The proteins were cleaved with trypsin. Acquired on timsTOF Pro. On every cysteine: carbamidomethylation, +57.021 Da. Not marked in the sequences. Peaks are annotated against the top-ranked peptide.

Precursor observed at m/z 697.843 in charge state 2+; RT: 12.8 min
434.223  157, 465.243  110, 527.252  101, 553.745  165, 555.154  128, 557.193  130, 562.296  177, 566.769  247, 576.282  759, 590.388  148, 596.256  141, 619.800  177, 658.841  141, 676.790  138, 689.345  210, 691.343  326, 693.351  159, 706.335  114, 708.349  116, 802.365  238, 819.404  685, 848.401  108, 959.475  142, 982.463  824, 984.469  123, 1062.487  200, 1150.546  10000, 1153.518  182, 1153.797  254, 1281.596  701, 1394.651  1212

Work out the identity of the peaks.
[(527.252, "y9(2+)"), (562.296, "y5"), (566.769, "y10-18(2+)"), (576.282, "b5"), (691.343, "y6"), (802.365, "y7-17"), (819.404, "y7"), (982.463, "y8"), (1150.546, "y10"), (1281.596, "y11")]

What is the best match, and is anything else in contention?
IMPAYQEQGTTR
Probability: 99%